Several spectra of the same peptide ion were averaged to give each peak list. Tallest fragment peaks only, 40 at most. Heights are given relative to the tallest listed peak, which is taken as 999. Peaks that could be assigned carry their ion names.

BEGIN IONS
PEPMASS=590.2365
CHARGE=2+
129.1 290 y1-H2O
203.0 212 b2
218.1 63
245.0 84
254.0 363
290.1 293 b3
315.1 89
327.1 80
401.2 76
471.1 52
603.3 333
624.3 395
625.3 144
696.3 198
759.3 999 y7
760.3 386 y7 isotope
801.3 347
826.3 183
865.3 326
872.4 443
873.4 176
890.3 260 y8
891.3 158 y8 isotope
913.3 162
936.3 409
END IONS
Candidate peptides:
1. DSSMAGYM(ox)SSK [probable, 90%]
Modifications: oxidation on M8
Formula: C46H74N12O20S2
Share of listed intensity explained: 40%
Bonds covered: 3 of 10
Residues whose order the peaks leave open: D1-S2, A5-K11

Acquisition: The sample material stems from Zea mays. Frag. method: HCD. Fragments were measured at unit resolution, so match them within 0.5 m/z.